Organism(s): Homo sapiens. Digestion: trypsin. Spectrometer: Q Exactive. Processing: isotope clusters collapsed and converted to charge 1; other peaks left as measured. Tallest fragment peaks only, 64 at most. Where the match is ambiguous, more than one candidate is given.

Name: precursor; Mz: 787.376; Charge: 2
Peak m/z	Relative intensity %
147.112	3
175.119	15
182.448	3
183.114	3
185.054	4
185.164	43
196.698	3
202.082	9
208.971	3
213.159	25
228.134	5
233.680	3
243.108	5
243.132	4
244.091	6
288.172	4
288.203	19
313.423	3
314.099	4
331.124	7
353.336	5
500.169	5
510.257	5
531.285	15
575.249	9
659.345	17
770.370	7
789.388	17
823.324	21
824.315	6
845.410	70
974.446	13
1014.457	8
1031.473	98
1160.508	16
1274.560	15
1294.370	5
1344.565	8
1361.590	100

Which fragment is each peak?
ion	m/z
y1	175.119
a2	185.164
SN internal	202.082
b2	213.159
QN internal	243.108
EI internal	243.132
NE internal	244.091
y2	288.203
SNE internal	331.124
y4	531.285
y5	659.345
y7	845.410
y8	974.446
y9	1031.473
y10	1160.508
y11	1274.560
y12-NH3	1344.565
y12	1361.590

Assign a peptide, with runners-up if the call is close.
LVSNEGEGEQNEIR
Certainty: almost certain